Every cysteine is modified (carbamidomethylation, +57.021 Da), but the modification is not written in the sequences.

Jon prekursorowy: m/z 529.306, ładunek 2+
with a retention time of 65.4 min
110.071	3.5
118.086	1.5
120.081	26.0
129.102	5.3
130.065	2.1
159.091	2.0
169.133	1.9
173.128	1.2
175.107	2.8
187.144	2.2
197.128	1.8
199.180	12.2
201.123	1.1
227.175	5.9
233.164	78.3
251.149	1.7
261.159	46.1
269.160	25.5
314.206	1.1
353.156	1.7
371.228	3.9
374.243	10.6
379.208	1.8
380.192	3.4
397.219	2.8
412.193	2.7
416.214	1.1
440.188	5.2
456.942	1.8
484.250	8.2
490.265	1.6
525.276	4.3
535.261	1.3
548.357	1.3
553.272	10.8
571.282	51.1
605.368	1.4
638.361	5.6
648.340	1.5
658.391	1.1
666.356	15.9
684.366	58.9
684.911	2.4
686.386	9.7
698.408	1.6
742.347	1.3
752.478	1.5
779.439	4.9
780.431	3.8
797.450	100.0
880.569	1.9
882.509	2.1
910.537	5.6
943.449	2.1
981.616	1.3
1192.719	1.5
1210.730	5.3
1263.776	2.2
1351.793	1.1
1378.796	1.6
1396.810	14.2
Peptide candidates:
1. FIIISSQHL (confidence 99%)
Formula: C50H80N12O13
Calculated monoisotopic mass: 1056.5968 Da
Intensity explained: 83%
Cleavages seen: 7 of 8
Observed mass: 1056.597 Da
Residues whose order the peaks leave open: H8-L9
Peak identities: {"y7": 797.45, "a2": 233.16, "y6": 684.37, "y5": 571.28, "b2": 261.16, "Imm-F": 120.08, "y2": 269.16, "y6-H2O": 666.36, "internal II-CO": 199.18, "y5-H2O": 553.27, "b3": 374.24, "y4": 484.25, "internal II": 227.18, "y8": 910.54, "internal SSQH": 440.19, "y7-H2O": 779.44, "Imm-H": 110.07, "y3-NH3": 380.19, "y3": 397.22, "y3-H2O": 379.21, "internal SQH": 353.16, "y2-H2O": 251.15, "internal IS-CO": 173.13, "internal ISSQ": 416.21, "internal IS": 201.12, "internal IIS": 314.21}

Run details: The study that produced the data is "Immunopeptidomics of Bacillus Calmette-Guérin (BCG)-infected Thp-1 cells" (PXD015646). Sample details: organism: Homo sapiens infected with Mycobacterium bovis BCG; strain: THP-1; material: macrophage-like cells (PMA-differentiated); treatment: infection with BCG-GFP; extract: HLA class I-bound peptides (W6/32 immunoprecipitation); fraction: pooled even HPLC fractions. Was there a digestion step? No, the peptides were measured without protease treatment. Acquisition was done on Orbitrap Fusion Lumos.